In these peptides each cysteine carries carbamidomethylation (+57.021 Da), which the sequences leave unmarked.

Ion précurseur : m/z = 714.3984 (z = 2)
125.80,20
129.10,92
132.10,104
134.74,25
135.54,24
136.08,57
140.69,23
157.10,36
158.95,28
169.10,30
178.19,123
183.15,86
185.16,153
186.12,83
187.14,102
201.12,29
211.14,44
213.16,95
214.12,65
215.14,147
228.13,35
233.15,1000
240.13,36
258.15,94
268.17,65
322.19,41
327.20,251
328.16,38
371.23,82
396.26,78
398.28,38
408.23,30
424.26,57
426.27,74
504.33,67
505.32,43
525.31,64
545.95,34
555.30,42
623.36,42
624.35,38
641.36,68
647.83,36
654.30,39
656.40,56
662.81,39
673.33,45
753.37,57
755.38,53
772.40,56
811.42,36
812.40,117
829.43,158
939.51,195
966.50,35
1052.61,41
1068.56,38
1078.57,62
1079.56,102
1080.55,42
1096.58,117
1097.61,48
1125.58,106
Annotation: 233.15 -> y2, 327.20 -> b3, 829.43 -> b8, 185.16 -> a2, 215.14 -> y2-18, 812.40 -> b8-17, 1096.58 -> b11, 132.10 -> y1, 1079.56 -> b11-17, 213.16 -> b2, 258.15 -> internal-GVT, 129.10 -> internal-GV-28, 183.15 -> internal-PI-28, 186.12 -> internal-NV-28, 371.23 -> y4-18, 426.27 -> b4, 641.36 -> b6, 214.12 -> internal-NV, 268.17 -> internal-GPI, 1078.57 -> b11-18, 772.40 -> b7, 656.40 -> y7, 755.38 -> b7-17, 211.14 -> internal-PI, 623.36 -> b6-18, 398.28 -> a4, 328.16 -> internal-NVN, 811.42 -> b8-18, 157.10 -> internal-GV, 240.13 -> internal-GVT-18, 228.13 -> internal-LN, 201.12 -> internal-VT
Matches:
  VLNVNTMGPIGVTL | 0.99
PTMs: none; Calculated mass: 1426.7854 Da; Mass error: -2.2 ppm; Bond coverage: 9 of 13; Neutral mass: 1426.782 Da

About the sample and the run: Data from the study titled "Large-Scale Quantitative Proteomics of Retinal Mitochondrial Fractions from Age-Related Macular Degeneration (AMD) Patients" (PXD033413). The sample material stems from Homo sapiens. Proteins were digested with trypsin. For these measurements the instrument was Orbitrap Fusion Lumos.